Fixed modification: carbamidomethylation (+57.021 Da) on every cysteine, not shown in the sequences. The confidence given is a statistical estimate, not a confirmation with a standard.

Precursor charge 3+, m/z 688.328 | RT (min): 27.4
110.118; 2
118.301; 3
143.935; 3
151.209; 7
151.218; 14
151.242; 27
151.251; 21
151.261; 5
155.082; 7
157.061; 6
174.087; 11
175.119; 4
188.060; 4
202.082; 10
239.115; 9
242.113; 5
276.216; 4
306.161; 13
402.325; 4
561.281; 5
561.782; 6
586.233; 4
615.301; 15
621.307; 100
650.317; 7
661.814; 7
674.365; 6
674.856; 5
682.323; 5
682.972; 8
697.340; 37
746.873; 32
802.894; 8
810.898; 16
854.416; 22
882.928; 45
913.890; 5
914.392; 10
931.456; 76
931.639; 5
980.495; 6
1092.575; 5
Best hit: NSPGSQVASNPRQAAYEMR - firm
Intensity explained: 69%
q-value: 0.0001
Taxon: Homo sapiens
Measured neutral mass: 2061.962 Da
Fragment annotation: 175.12 (y1) | 306.16 (y2) | 561.28 (y9++) | 661.81 (y11++) | 697.34 (y12++) | 746.87 (y13++) | 810.90 (y14++) | 854.42 (y15++) | 882.93 (y16++) | 931.46 (y17++) | 621.31 (y17+++) | 650.32 (y18+++) | 202.08 (b2) | 174.09 (a2) | 682.32 (precursor-H2O+++) | 155.08 (internal-PG) | 242.11 (internal-SPG) | 561.78 (y9++ M+1)

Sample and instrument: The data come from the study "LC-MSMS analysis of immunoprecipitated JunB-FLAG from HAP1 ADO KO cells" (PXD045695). In terms of species, the sample is from Homo sapiens. The sample: strain: HAP1; material: cells; genotype: ADO knockout, transfected with JUNB-FLAG plasmid; health: chronic myelogenous leukemia derived cell line; treatment: non-targeting control siRNA; dose: 25 nM siRNA; medium: IMDM; extract: JUNB-FLAG immunoprecipitation (Flag-Trap), Arg-C digest. The fragmentation method was HCD, and the measurements were made on Orbitrap Eclipse.